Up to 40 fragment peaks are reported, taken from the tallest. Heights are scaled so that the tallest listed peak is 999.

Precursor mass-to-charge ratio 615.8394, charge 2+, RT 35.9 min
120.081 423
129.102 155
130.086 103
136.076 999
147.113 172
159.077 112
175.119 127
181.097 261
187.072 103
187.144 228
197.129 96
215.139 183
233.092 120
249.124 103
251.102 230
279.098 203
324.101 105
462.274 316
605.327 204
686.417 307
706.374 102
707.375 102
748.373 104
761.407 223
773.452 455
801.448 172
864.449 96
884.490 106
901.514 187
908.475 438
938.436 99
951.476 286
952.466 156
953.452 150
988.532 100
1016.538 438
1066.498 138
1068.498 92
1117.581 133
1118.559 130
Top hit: LTDQSGLDIIR (0.99)
Modifications: none; Molecular formula: C52H91N15O19; Theoretical neutral mass: 1229.6616 Da; Error: +2.2 ppm; Intensity explained: 27%; Backbone bonds with an ion: 6 of 10; Neutral mass: 1229.664 Da; Residues whose order the peaks leave open: G6-I10
Peak labels: 175.119 [y1]; 686.417 [y6]; 773.452 [y7]; 901.514 [y8]; 1016.538 [y9]; 1117.581 [y10]; 215.139 [b2]; 884.490 [y8-NH3]; 197.129 [b2-H2O]; 187.144 [a2]

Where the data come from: Sample from Scophthalmus maximus. Conditions of this sample: material: liver lipid droplets; time: 48 hours post-injection; treatment: PBS injection (control). Digestion protease: trypsin. The peptide ions were fragmented by HCD; the mass spectrometer was Q Exactive HF.